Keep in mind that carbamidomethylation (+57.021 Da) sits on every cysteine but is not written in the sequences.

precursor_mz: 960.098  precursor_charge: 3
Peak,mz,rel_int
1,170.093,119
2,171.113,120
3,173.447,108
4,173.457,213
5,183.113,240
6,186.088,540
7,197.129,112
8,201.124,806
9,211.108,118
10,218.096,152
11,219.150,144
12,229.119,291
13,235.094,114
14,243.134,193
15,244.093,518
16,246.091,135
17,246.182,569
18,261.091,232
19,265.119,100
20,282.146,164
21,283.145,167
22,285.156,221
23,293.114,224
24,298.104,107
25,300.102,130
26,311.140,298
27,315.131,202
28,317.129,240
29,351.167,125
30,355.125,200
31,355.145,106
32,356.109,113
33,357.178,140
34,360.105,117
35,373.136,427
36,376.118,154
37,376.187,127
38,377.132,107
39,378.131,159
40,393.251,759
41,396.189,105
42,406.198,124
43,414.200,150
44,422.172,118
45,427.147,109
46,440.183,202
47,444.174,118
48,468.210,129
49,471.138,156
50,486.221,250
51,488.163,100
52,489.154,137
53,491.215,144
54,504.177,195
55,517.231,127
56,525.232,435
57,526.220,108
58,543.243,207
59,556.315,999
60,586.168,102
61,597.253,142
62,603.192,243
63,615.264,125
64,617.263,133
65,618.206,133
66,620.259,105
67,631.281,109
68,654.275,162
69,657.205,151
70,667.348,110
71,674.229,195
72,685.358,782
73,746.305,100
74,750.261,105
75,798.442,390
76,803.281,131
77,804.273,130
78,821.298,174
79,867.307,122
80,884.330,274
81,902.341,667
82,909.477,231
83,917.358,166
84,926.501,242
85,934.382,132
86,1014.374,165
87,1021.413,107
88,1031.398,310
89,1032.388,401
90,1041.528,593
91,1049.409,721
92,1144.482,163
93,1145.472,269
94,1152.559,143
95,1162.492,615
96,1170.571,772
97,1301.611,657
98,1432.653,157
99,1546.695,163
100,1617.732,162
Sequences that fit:
#1 EVANEEDDFLVANMMEDQIEYFVK - confident, 99%
Modified residues: none | Theoretical neutral mass: 2877.2725 Da | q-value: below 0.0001 | From protein: Ferritin-like protein (HMPREF0397_0956, D5RCM1) | Location: 111-134 | Organism: Fusobacterium nucleatum | Precursor neutral mass: 2877.272 Da | Residues whose order the peaks leave open: E1-V2, A3-N4, E6-D8, V23-K24
Assigned peaks: {"int VA": 171.113, "int AN": 186.088, "y3++": 197.129, "a2": 201.124, "b2-H2O": 211.108, "int NM-CO": 218.096, "b2": 229.119, "int IE": 243.134, "int NE": 244.093, "int NM": 246.091, "y2": 246.182, "int ME": 261.091, "int EY-CO": 265.119, "b3-H2O": 282.146, "int YF-CO": 283.145, "int VAN": 285.156, "int EY": 293.114, "int YF": 311.140, "int ANE": 315.131, "int ANM": 317.129, "int NEE-H2O": 355.125, "int DQI": 357.178, "int EDD": 360.105, "int NEE": 373.136, "int MED": 376.118, "int DFL": 376.187, "int NMM": 377.132, "int DDF": 378.131, "y3": 393.251, "b4-H2O": 396.189, "int IEY": 406.198, "b4": 414.200, "int EYF-H2O": 422.172, "int EYF": 440.183, "int ANEE": 444.174, "int EDQI": 486.221, "int NEED": 488.163, "int DDFL": 491.215, "int MEDQ": 504.177, "b5-H2O": 525.232, "b5-NH3": 526.220, "b5": 543.243, "y4": 556.315, "b6-H2O": 654.275, "y5-H2O": 667.348, "y5": 685.358, "y6": 798.442, "b8-H2O": 884.330, "b8": 902.341, "y7-NH3": 909.477, "y7": 926.501, "a9": 1021.413, "b9-H2O": 1031.398, "b9-NH3": 1032.388, "y8": 1041.528, "b9": 1049.409, "b10-H2O": 1144.482, "b10-NH3": 1145.472, "y9-H2O": 1152.559, "b10": 1162.492, "y9": 1170.571, "y10": 1301.611, "y11": 1432.653, "y12": 1546.695, "y13": 1617.732}

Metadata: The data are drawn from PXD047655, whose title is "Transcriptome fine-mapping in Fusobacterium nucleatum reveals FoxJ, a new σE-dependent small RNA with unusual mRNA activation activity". Sample species: Fusobacterium nucleatum subsp. nucleatum ATCC 23726. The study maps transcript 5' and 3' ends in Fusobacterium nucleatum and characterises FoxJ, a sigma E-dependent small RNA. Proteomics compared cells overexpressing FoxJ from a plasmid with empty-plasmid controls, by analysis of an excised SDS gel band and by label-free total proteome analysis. Conditions of this sample: strain: ATCC 23726; material: cells; genome: NZ_CP028109.1. Digestion was done with trypsin. Fragment spectra were generated by HCD and measured on Orbitrap Fusion.